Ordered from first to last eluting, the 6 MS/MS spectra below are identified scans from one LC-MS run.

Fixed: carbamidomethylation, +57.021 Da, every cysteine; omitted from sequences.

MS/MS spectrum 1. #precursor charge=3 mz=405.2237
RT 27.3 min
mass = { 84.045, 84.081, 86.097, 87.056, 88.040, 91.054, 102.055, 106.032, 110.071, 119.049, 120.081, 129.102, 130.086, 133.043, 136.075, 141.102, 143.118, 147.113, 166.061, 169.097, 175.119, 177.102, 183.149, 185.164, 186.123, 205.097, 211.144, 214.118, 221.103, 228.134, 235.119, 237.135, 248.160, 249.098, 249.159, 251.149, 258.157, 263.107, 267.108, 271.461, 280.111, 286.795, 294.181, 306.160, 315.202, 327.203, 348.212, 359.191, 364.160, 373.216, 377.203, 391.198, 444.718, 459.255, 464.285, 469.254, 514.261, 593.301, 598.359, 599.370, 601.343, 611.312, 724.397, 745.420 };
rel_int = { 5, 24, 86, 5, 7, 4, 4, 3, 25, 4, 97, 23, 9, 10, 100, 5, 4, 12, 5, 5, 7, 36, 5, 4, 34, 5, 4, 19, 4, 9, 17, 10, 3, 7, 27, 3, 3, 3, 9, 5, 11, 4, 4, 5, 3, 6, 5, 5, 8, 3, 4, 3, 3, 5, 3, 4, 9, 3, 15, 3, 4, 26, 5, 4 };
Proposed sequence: YINVIPHETK
Reliability: 0.99
Could also be: nothing close
Elemental formula: C56H88N14O16 | Bonds covered: 8 of 9 | From protein: Nitrate reductase (PHATRDRAFT_54983, B7G997) | Observed mass: 1212.649 Da
Annotation: 147.113 [y1] | 248.160 [y2] | 377.203 [y3] | 514.261 [y4] | 611.312 [y5] | 306.160 [y5²⁺] | 724.397 [y6] | 469.254 [y8²⁺] | 391.198 [b3] | 129.102 [y1-H2O] | 130.086 [y1-NH3] | 359.191 [y3-H2O] | 593.301 [y5-H2O] | 249.159 [a2] | 183.149 [internal IP-CO] | 186.123 [internal NV-CO] | 211.144 [internal IP] | 214.118 [internal NV] | 228.134 [internal IN] | 235.119 [internal PH] | 249.098 [internal HE-H2O] | 267.108 [internal HE] | 327.203 [internal INV] | 364.160 [internal PHE] | 84.045 [imm. E-H2O] | 84.081 [imm. K-NH3] | 86.097 [imm. L/I] | 87.056 [imm. N] | 102.055 [imm. E] | 110.071 [imm. H] | 136.075 [imm. Y]

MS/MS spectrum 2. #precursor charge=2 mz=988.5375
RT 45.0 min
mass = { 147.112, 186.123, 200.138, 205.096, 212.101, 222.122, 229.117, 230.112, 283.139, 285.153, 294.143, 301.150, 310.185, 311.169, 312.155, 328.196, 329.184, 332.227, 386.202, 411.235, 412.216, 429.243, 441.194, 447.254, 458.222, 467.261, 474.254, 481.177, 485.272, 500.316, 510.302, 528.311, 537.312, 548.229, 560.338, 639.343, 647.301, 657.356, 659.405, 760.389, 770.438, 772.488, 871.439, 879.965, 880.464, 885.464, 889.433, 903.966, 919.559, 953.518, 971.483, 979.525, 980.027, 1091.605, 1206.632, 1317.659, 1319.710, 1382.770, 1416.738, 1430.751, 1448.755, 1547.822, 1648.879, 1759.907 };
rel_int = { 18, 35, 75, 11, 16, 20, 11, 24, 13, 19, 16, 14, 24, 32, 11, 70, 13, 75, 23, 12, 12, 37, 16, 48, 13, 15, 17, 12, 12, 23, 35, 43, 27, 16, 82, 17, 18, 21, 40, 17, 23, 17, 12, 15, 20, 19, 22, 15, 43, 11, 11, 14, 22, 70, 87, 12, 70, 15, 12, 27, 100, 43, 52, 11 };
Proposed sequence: AKQTVEIDGDFLVLDGKK
Reliability: 0.99
Could also be: nothing close
Elemental formula: C88H146N22O29 | Bonds covered: 14 of 17 | From protein: Glyceraldehyde-3-phosphate dehydrogenase (GapC1, Q9M7R4) | Observed mass: 1975.060 Da
Annotation: 147.112 [y1] | 332.227 [y3] | 447.254 [y4] | 560.338 [y5] | 659.405 [y6] | 772.488 [y7] | 919.559 [y8] | 1091.605 [y10] | 1206.632 [y11] | 1319.710 [y12] | 1448.755 [y13] | 1547.822 [y14] | 1648.879 [y15] | 200.138 [b2] | 328.196 [b3] | 429.243 [b4] | 528.311 [b5] | 657.356 [b6] | 770.438 [b7] | 885.464 [b8] | 1317.659 [b12] | 1416.738 [b13] | 1430.751 [y13-H2O] | 1759.907 [y16-NH3] | 879.965 [y16-H2O²⁺] | 310.185 [b3-H2O] | 311.169 [b3-NH3] | 411.235 [b4-H2O] | 412.216 [b4-NH3] | 510.302 [b5-H2O] | 639.343 [b6-H2O] | 500.316 [a5] | 979.525 [precursor-H2O²⁺] | 980.027 [precursor-NH3²⁺] | 186.123 [internal GK] | 212.101 [internal QT-H2O] | 229.117 [internal VE] | 230.112 [internal QT] | 301.150 [internal DGK] | 458.222 [internal QTVE] | 880.464 [y16-H2O²⁺ M+1]

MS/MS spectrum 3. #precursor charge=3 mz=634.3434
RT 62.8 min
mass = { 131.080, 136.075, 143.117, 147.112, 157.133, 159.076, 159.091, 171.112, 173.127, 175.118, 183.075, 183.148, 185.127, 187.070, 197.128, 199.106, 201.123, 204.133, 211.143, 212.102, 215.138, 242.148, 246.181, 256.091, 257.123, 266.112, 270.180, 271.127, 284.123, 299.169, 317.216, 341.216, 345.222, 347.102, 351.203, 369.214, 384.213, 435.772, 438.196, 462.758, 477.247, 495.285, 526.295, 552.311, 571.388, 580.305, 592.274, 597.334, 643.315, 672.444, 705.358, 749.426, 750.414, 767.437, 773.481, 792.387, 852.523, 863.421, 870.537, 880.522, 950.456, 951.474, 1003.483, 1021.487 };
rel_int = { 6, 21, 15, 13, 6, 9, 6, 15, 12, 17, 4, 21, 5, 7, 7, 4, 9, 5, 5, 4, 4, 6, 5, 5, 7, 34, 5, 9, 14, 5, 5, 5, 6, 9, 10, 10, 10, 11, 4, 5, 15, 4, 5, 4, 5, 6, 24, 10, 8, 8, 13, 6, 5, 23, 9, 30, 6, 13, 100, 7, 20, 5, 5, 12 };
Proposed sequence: IGVAGQALGIASASIDCAVK
Reliability: 0.99
Could also be: nothing close
Elemental formula: C81H141N23O27S | Bonds covered: 16 of 19 | From protein: Short-chain specific acyl-CoA dehydrogenase, mitochondrial (ACD1, B5Y5R5) | Observed mass: 1900.008 Da
Annotation: 147.112 [y1] | 246.181 [y2] | 317.216 [y3] | 477.247 [y4] | 592.274 [y5] | 705.358 [y6] | 792.387 [y7] | 863.421 [y8] | 950.456 [y9] | 1021.487 [y10] | 171.112 [b2] | 270.180 [b3] | 341.216 [b4] | 526.295 [b6] | 597.334 [b7] | 767.437 [b9] | 880.522 [b10] | 1003.483 [y10-H2O] | 580.305 [b7-NH3] | 749.426 [b9-H2O] | 750.414 [b9-NH3] | 143.117 [a2] | 852.523 [a10] | 242.148 [internal ALG] | 257.123 [internal AGQ] | 347.102 [internal DCA]
Probably co-isolated: EGPLPTTILGLR (2+), giving 175.118 [y1] | 187.070 [b2] | 284.123 [b3] | 345.222 [y3] | 571.388 [y5] | 773.481 [y7] | 870.537 [y8]

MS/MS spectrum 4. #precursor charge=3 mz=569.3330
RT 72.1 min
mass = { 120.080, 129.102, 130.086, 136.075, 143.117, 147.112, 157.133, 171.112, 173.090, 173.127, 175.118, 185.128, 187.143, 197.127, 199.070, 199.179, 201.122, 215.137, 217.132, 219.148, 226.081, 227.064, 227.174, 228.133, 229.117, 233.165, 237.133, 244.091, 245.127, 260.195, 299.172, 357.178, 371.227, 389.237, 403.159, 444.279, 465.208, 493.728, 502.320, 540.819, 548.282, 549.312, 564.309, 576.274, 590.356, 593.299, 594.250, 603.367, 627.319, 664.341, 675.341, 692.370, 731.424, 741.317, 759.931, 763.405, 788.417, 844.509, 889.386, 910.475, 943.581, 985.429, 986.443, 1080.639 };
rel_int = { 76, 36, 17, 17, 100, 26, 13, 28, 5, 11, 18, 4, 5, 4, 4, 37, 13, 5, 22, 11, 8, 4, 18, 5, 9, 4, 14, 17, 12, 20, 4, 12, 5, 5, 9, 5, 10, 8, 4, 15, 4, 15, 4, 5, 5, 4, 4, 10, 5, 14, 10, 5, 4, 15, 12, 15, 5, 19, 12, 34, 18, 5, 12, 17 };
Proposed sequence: AVQDIVHVLQTIELK
Reliability: 0.99
Could also be: nothing close
Elemental formula: C77H132N20O23 | Bonds covered: 12 of 14 | From protein: AB hydrolase-1 domain-containing protein (PTTT1_LOCUS17697, A0A8J9TAV7) | Observed mass: 1704.977 Da
Annotation: 147.112 [y1] | 260.195 [y2] | 389.237 [y3] | 502.320 [y4] | 603.367 [y5] | 731.424 [y6] | 844.509 [y7] | 943.581 [y8] | 1080.639 [y9] | 540.819 [y9²⁺] | 590.356 [y10²⁺] | 171.112 [b2] | 299.172 [b3] | 763.405 [b7] | 129.102 [y1-H2O] | 130.086 [y1-NH3] | 371.227 [y3-H2O] | 759.931 [y13-NH3²⁺] | 143.117 [a2]

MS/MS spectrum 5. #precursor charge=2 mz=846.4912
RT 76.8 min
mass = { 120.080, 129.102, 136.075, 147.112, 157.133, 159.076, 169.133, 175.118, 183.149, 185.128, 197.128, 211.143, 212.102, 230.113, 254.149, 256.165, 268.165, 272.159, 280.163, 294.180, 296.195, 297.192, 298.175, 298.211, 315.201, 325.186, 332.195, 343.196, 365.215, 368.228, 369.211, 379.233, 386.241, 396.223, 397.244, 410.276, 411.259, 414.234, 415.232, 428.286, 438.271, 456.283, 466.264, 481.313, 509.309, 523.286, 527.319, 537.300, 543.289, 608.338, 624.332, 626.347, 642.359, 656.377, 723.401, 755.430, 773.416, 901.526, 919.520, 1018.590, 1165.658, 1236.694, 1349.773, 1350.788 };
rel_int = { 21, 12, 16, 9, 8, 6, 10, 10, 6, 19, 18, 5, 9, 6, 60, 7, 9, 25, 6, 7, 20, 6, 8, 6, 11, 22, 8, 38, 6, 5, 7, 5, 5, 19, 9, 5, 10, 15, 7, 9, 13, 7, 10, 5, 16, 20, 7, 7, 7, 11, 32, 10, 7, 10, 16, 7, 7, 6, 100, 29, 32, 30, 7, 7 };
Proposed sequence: GTLALAFVPVVTGTAFK
Reliability: 0.99
Could also be: nothing close
Elemental formula: C81H130N18O21 | Bonds covered: 14 of 16 | From protein: Elongation factor G, mitochondrial (PHATRDRAFT_11189, B7FVU7) | Observed mass: 1690.968 Da
Annotation: 147.112 [y1] | 294.180 [y2] | 365.215 [y3] | 466.264 [y4] | 523.286 [y5] | 624.332 [y6] | 723.401 [y7] | 919.520 [y9] | 1018.590 [y10] | 1165.658 [y11] | 1236.694 [y12] | 1349.773 [y13] | 159.076 [b2] | 272.159 [b3] | 343.196 [b4] | 456.283 [b5] | 527.319 [b6] | 129.102 [y1-H2O] | 254.149 [b3-H2O] | 325.186 [b4-H2O] | 438.271 [b5-H2O] | 509.309 [b6-H2O] | 656.377 [b7-H2O] | 315.201 [a4] | 428.286 [a5] | 157.133 [internal LA-CO] | 169.133 [internal VP-CO] | 185.128 [internal LA] | 197.128 [internal VP] | 212.102 [internal GTA-H2O] | 230.113 [internal GTA] | 256.165 [internal ALA] | 296.195 [internal VPV] | 298.211 [internal LAL] | 332.195 [internal LAF] | 397.244 [internal PVVT] | 415.232 [internal AFVP] | 120.080 [imm. F]

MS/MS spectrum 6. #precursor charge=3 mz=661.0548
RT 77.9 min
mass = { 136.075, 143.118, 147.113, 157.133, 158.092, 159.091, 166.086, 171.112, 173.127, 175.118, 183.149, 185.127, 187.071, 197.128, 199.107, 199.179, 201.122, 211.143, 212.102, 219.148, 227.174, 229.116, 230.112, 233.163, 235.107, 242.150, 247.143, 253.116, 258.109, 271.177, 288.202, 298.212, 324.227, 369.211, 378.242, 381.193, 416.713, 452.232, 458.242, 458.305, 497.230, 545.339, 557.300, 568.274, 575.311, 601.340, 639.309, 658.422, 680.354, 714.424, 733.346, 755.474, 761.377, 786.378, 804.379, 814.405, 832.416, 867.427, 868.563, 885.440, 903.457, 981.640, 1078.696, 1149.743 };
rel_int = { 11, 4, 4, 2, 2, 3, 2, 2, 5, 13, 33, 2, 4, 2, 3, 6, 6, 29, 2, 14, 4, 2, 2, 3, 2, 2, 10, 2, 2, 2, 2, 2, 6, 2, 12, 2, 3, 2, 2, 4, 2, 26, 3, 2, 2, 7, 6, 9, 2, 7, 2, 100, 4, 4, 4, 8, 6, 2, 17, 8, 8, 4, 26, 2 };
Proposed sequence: FVAGTVADAAPILPISAVLR
Reliability: 0.99
Could also be: nothing close
Elemental formula: C92H153N23O25 | Bonds covered: 13 of 19 | From protein: protein-synthesizing GTPase (PHATRDRAFT_42307, B7GB16) | Observed mass: 1980.143 Da
Annotation: 175.118 [y1] | 288.202 [y2] | 458.305 [y4] | 545.339 [y5] | 658.422 [y6] | 755.474 [y7] | 378.242 [y7²⁺] | 868.563 [y8] | 981.640 [y9] | 1078.696 [y10] | 1149.743 [y11] | 247.143 [b2] | 575.311 [b6] | 761.377 [b8] | 832.416 [b9] | 903.457 [b10] | 158.092 [y1-NH3] | 271.177 [y2-NH3] | 458.242 [b5-H2O] | 557.300 [b6-H2O] | 814.405 [b9-H2O] | 885.440 [b10-H2O] | 219.148 [a2] | 143.118 [internal VA-CO] | 171.112 [internal VA] | 173.127 [internal TV-CO] | 183.149 [internal PI-CO] | 187.071 [internal AD] | 199.179 [internal IL-CO] | 201.122 [internal TV] | 211.143 [internal PI] | 212.102 [internal AGT-H2O] | 227.174 [internal IL] | 230.112 [internal AGT] | 258.109 [internal ADA] | 324.227 [internal PIL] | 369.211 [internal PISA]

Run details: Sample source (organism): Phaeodactylum tricornutum. Experimental condition: material: cells. Protease: trypsin. The peptides were measured on Q Exactive Plus.